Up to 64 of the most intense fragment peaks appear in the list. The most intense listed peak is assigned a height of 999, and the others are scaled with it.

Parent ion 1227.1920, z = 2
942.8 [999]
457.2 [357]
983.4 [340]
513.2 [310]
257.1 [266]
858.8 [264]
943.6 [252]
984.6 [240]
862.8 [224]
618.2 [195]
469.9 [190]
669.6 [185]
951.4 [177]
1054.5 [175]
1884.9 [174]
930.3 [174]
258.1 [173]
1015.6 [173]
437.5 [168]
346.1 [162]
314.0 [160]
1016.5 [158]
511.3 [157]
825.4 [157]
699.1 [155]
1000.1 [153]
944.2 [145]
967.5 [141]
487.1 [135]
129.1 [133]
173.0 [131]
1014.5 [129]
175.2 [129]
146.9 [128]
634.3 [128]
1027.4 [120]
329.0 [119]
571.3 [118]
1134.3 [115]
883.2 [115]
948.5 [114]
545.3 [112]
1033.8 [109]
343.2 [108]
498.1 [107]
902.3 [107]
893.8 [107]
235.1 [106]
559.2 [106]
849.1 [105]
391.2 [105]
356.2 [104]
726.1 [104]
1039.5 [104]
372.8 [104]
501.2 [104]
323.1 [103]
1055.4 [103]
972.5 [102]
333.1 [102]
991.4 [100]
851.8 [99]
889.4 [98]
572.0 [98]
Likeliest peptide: SLQQIPHFYEVKPFIIPQLR
Confidence in the match: 90%
Not ruled out: -
PTMs: none | Mass error: +2.6 ppm | Explained intensity: 27% | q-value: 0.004 | Protein's organism: Drosophila melanogaster | Residues whose order the peaks leave open: S1-Q3, Y9-K12, P13-I16, P17-L19
Interpreted peaks: 173.0 = a2; 175.2 = y1; 329.0 = b3; 457.2 = b4; 513.2 = y4; 825.4 = y13++; 893.8 = y14++; 942.8 = y15++; 951.4 = b8; 983.4 = y8

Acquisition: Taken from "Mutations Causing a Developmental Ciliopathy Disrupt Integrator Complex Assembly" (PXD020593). Species listed for the study: Drosophila melanogaster and Homo sapiens. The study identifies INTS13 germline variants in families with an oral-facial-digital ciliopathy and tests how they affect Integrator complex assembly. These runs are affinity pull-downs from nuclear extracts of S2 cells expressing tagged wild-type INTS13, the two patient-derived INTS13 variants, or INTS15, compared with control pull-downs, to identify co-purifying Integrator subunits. Digestion enzyme: trypsin. Source instrument: Orbitrap Fusion. The fragment scans are low resolution (about ±0.5 m/z).